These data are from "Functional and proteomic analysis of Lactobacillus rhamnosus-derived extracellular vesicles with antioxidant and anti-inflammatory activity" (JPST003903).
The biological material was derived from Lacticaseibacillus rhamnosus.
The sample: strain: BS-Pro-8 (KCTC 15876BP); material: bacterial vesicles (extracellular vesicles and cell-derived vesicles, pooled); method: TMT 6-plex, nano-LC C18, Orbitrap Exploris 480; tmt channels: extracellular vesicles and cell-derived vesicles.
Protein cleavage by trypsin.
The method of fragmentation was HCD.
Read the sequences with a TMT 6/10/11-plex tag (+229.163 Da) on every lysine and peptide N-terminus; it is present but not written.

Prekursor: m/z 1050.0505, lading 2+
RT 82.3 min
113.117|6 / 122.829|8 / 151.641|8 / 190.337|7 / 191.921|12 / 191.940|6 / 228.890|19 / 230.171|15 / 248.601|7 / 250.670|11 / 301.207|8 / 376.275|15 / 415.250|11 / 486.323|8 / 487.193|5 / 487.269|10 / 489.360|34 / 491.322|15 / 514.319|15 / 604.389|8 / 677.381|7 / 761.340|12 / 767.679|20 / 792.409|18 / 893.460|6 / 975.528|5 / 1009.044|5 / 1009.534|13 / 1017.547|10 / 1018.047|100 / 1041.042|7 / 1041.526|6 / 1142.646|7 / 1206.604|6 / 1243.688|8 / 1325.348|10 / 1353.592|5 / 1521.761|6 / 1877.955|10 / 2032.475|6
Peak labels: 1018.047 [prec-CH4SO++], 489.360 [y2+], 792.409 [b5+], 376.275 [y1+], 230.171 [tag ion], 514.319 [b3+], 415.250 [b2+], 604.389 [y3+], 301.207 [b1+], 486.323 [a3+], 1243.688 [y10-CH4SO+], 677.381 [b4+], 1041.042 [prec-H2O++], 1041.526 [prec-NH3++], 1206.604 [b9+], 893.460 [b6+]
Suggested sequence: ANVYDTANQM(ox)AADIK (0.99)
Monoisotopic mass: 2098.0771 Da
Mass error: +4.5 ppm
Explained intensity: 55%
Cleavages seen: 10 of 14
From protein: UPF0342 protein BWR10_08440 (BWR10_08440, A0A0D6UEF9)
Measured neutral mass: 2098.086 Da
Order not shown by the fragments: A7-Q9, M10-A12